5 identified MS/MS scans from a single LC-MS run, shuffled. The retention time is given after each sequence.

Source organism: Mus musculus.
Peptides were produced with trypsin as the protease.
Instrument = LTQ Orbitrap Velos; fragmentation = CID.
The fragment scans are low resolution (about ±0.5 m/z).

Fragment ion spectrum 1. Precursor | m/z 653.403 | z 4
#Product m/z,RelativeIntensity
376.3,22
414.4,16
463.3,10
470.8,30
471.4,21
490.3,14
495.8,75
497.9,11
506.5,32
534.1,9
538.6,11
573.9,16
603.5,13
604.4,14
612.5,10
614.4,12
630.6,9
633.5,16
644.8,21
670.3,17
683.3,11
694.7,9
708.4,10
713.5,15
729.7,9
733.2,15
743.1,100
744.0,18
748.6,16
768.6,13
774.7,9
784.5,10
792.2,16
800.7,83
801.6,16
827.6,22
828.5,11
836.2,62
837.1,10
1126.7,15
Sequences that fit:
- [+229.1629]-LLSAVNLADPAGLADK[+229.1629]LNK[+229.1629]	99%
Matched peaks: 376.3 is y1, 490.3 is y2, 538.6 is y5²⁺, 573.9 is y6²⁺, 630.6 is y7²⁺, 694.7 is y9²⁺, 743.1 is y10²⁺, 495.8 is y10³⁺, 800.7 is y11²⁺, 836.2 is y12²⁺, 614.4 is b4, 713.5 is b5, 827.6 is b6, 506.5 is b8²⁺, 1126.7 is b9, 612.5 is b10²⁺, 733.2 is b13²⁺, 768.6 is b14²⁺, 603.5 is y3 or b10-H2O²⁺, 828.5 is b6 iso1
RT: 111.5 min

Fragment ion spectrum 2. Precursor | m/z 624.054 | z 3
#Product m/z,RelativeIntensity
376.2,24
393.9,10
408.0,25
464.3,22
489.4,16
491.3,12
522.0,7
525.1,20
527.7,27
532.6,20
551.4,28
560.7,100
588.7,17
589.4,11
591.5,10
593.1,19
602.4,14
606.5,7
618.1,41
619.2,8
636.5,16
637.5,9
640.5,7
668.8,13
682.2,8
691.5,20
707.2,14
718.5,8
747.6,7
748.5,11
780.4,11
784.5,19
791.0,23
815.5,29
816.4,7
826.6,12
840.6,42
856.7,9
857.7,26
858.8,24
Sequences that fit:
- [+229.1629]-K[+229.1629]GGIFSADFLK[+229.1629]	99%
Matched peaks: 376.2 is y1, 489.4 is y2, 636.5 is y3, 408.0 is b4²⁺, 525.1 is b6²⁺, 560.7 is b7²⁺, 691.5 is b9²⁺
RT: 66.5 min

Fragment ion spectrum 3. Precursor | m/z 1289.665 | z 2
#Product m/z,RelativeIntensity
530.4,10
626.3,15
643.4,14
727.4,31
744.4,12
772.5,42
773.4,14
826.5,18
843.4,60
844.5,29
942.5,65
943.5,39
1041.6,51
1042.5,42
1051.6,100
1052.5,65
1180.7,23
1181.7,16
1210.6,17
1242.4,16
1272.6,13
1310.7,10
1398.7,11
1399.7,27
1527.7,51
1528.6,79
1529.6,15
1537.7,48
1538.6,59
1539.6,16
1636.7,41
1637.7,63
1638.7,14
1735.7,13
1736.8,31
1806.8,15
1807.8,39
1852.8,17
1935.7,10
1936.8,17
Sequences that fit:
- [+229.1629]-GENLEAVVC[+125.0477]EEPQVTYSK[+229.1629]	99%
Matched peaks: 727.4 is y4, 826.5 is y5, 1051.6 is y7, 1180.7 is y8, 1537.7 is y10, 1636.7 is y11, 1806.8 is y13, 530.4 is b3, 643.4 is b4, 772.5 is b5, 843.4 is b6, 942.5 is b7, 1041.6 is b8, 1398.7 is b10, 1527.7 is b11, 744.4 is a5, 626.3 is y3 or b4-NH3, 1735.7 is b13-NH3 or y12, 773.4 is b5 iso1, 844.5 is b6 iso1, 943.5 is b7 iso1, 1042.5 is b8 iso1, 1052.5 is y7 iso1, 1181.7 is y8 iso1
RT: 72.7 min

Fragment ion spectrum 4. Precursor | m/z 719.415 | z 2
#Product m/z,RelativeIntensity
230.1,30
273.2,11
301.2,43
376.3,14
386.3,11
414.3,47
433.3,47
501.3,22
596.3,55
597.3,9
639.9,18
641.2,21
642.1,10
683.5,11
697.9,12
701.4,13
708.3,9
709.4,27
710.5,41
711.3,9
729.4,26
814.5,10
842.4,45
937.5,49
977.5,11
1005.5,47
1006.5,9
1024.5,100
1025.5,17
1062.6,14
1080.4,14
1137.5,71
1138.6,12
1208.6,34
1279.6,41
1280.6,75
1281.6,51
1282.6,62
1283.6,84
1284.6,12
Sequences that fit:
- [+229.1629]-ALSC[+125.0477]LYGK[+229.1629]	99%
Matched peaks: 376.3 is y1, 433.3 is y2, 596.3 is y3, 709.4 is y4, 937.5 is y5, 1024.5 is y6, 1137.5 is y7, 301.2 is b1, 414.3 is b2, 501.3 is b3, 729.4 is b4, 842.4 is b5, 1005.5 is b6, 1062.6 is b7, 273.2 is a1, 386.3 is a2, 701.4 is a4, 814.5 is a5, 977.5 is a6, 710.5 is p-H2O²⁺, 597.3 is y3 iso1, 1025.5 is y6 iso1, 1138.6 is y7 iso1
RT: 58.2 min

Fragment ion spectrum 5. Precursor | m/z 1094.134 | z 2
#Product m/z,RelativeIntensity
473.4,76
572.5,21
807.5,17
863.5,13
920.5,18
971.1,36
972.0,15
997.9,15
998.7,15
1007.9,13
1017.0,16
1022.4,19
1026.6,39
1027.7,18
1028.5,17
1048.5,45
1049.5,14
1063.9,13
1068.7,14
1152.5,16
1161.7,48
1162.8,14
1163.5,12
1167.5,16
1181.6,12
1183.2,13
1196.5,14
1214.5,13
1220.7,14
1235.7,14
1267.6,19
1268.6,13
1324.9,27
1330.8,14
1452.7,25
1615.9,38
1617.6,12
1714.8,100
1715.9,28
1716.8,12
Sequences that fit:
- [+229.1629]-LSETFLQIYQYVPK[+229.1629]	99%
Matched peaks: 473.4 is y2, 572.5 is y3, 863.5 is y5, 1026.6 is y6, 1267.6 is y8, 807.5 is b5, 920.5 is b6, 1048.5 is b7, 1161.7 is b8, 1324.9 is b9, 1452.7 is b10, 1615.9 is b11, 1714.8 is b12, 1027.7 is y6 iso1, 1049.5 is b7 iso1, 1162.8 is b8 iso1, 1268.6 is y8 iso1, 1715.9 is b12 iso1
RT: 125.9 min